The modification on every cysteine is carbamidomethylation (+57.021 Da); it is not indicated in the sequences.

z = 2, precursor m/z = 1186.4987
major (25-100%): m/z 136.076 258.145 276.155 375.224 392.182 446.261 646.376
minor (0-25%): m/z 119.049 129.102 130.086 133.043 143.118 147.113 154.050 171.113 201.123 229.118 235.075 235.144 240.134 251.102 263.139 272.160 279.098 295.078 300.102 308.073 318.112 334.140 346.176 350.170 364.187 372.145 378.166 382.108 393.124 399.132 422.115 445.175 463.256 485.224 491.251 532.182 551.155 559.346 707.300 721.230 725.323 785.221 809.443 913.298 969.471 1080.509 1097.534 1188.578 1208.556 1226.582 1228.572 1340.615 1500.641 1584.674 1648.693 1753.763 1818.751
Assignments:
147.113,y1
276.155,y2
375.224,y3
446.261,y4
559.346,y5
646.376,y6
809.443,y7
969.471,y8
1097.534,y9
1226.582,y10
1340.615,y11
1500.641,y12
229.118,b2
392.182,b3
491.251,b4
725.323,b6
129.102,y1-H2O
130.086,y1-NH3
258.145,y2-H2O
1080.509,y9-NH3
1208.556,y10-H2O
707.300,b6-H2O
201.123,a2
364.187,a3
463.256,a4
143.118,int. AV-CO
171.113,int. AV
235.075,int. SM[+15.9949]
235.144,int. YV-CO
251.102,int. YS
263.139,int. YV
272.160,int. SLA
279.098,int. DY
295.078,int. M[+15.9949]M[+15.9949]
308.073,int. M[+15.9949]C
334.140,int. VSM[+15.9949]
350.170,int. YVS
378.166,int. DYV
382.108,int. SM[+15.9949]M[+15.9949]
422.115,int. M[+15.9949]CN
532.182,int. CNEQ
551.155,int. M[+15.9949]CNE
133.043,immonium C(cam)
136.076,immonium Y
Proposed sequence: LDYVSM[+15.9949]M[+15.9949]CNEQCYSLAVEK
Chance of being right: 99%
Share of listed intensity explained: 89%; Bonds covered: 16 of 18; Precursor neutral mass: 2370.983 Da

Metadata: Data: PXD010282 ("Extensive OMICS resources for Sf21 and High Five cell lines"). Organisms in this study: Spodoptera frugiperda and Trichoplusia ni. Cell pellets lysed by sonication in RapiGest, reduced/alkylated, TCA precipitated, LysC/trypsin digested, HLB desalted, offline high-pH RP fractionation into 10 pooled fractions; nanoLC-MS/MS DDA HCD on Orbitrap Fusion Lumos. Conditions of this sample: strain: Sf21; material: cells; extract: tryptic peptides, high pH reversed-phase prefractionated; method: MaxQuant Andromeda peak list, HCD FTMS. The proteins were cleaved with trypsin. Fragment m/z values are singly charged equivalents where a charge could be assigned, and as recorded otherwise.